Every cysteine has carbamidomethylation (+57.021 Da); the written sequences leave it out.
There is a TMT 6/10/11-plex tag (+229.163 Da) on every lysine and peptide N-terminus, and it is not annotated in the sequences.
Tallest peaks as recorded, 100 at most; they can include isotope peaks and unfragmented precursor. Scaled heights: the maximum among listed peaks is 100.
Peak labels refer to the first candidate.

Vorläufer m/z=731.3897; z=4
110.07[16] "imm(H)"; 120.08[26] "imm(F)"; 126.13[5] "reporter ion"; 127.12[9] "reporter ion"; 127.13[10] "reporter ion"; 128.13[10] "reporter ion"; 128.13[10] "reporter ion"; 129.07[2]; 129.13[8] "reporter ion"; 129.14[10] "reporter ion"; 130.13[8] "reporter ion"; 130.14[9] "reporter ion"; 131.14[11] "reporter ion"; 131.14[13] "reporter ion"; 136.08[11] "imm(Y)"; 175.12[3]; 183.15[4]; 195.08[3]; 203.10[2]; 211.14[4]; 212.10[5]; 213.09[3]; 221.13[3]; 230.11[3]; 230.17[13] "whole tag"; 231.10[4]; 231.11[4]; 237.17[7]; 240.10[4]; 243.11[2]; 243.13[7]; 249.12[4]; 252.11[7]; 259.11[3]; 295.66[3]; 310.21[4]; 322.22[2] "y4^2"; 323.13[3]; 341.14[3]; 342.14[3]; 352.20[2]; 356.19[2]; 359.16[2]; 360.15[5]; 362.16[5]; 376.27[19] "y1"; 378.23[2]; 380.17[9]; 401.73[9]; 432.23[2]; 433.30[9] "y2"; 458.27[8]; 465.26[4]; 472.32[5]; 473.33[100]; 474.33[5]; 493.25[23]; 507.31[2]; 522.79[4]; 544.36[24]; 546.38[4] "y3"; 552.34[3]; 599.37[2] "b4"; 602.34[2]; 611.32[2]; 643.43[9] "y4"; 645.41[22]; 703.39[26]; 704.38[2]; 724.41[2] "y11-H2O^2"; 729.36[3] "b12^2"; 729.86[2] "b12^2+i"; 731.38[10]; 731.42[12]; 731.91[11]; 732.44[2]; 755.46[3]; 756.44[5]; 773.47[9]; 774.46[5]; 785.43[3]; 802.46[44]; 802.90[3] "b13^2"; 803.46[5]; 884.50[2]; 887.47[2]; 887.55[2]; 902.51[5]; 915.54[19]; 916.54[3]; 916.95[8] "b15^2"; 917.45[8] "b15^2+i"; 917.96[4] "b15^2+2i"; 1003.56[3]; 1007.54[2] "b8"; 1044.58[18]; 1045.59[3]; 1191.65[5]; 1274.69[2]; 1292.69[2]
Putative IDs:
- AANLYASSPHSEFLDYVNAPIGK, probability 90%
Elemental formula: C128[13C]8H206N30[15N]2O39
Precursor mass error: -1.1 ppm
Matched intensity: 32%
Bond coverage: 9 of 22
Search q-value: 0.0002
Order not shown by the fragments: A1-L4, Y5-S8, P9-E12, L14-D15, Y16-A19

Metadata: The sample derives from Mus musculus. Experimental condition: strain: C57BL/6N; sex: male and female mixed in TMT set. Digested with trypsin. Run on Orbitrap Exploris 240, fragmented with HCD.